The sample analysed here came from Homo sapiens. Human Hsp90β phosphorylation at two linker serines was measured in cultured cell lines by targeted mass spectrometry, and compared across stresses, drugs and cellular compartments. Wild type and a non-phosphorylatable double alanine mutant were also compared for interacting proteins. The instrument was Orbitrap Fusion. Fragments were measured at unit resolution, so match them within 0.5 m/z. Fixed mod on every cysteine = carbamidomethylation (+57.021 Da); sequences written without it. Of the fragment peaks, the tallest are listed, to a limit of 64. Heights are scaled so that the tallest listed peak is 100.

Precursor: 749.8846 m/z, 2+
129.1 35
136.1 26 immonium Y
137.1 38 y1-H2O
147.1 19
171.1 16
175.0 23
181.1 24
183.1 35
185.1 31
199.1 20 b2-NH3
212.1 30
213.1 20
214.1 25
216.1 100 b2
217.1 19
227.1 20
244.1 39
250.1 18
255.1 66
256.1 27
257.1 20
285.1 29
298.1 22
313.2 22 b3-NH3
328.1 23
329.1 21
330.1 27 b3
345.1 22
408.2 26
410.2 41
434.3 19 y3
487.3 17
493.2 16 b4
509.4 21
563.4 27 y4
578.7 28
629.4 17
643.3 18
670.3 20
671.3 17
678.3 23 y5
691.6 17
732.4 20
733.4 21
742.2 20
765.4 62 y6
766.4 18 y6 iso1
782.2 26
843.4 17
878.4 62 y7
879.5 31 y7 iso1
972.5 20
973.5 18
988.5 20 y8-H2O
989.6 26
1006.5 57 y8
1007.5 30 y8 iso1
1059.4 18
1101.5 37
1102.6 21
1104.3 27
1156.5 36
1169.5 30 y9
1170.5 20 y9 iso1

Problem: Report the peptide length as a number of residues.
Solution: Number of residues: 12.

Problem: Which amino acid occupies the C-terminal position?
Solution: Lysine (K).

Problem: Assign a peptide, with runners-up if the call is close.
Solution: TNNYQLSDELR(+10.01)K(+8.01) - confident

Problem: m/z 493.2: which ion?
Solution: m/z 493.2, ion b4, the first 4 residues (TNNY), charge 1+.

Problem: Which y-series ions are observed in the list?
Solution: y3, y4, y5, y6, y7, y8 and y9.